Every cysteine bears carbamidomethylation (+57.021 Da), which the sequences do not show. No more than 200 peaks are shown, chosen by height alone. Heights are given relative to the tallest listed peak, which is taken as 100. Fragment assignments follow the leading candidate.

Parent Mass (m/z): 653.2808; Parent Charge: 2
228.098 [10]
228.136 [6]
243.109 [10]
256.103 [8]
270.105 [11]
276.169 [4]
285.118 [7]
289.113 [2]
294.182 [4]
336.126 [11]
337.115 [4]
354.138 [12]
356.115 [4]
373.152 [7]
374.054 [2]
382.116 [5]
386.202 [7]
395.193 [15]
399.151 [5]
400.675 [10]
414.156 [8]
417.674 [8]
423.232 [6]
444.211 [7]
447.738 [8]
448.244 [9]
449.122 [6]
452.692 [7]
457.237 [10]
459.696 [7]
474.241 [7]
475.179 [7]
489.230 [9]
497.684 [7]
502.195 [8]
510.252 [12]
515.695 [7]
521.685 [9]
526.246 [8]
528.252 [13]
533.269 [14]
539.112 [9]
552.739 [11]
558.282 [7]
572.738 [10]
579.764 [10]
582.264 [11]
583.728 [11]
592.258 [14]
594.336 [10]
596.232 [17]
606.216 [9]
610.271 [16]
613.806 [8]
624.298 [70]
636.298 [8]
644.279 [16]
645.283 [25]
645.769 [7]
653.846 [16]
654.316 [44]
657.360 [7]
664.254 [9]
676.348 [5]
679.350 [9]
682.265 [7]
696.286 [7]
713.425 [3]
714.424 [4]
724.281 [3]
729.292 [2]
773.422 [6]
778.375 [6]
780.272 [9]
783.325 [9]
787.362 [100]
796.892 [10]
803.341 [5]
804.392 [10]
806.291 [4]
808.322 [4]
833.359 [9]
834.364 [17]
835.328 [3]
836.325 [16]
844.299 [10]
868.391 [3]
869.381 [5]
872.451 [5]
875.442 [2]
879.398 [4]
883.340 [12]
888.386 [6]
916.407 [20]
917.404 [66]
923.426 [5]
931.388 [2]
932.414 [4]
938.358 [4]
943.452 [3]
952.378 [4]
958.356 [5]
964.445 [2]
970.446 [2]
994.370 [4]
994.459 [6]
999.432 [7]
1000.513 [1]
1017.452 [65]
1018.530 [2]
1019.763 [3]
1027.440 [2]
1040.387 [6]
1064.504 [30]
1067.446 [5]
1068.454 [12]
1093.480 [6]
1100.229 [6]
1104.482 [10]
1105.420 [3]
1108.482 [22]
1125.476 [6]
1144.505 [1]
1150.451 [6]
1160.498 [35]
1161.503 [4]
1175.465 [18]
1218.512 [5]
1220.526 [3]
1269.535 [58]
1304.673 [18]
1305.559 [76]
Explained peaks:
y_2: 294.18
y_3: 423.23
y_4: 510.25
y_5: 624.30
y_6: 787.36
y_7: 916.41
y_8: 1017.45
y_9: 1104.48
y_9(2+): 552.74
y_11: 1218.51
b_4: 289.11
b_7: 682.27
b_9: 883.34
y_2-18: 276.17
y_8-18: 999.43
y_10-17(2+): 572.74
b_7-18: 664.25
b_10-18: 994.37
precursor-18(2+): 644.28
precursor: 1305.56
Peptide matches: {"SGGSTEYNSEFK": "99%"}
Molecular formula: C55H80N14O23; Monoisotopic mass: 1304.5521 Da; Error: -3.8 ppm; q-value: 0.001; Residues the ladder does not order: F11-K12

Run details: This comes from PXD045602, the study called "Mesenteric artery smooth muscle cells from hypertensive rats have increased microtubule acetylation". Taxon: Rattus norvegicus. Digest: trypsin. Data were collected on timsTOF Pro. Fragments with a clear isotope pattern were recalculated as singly charged ions.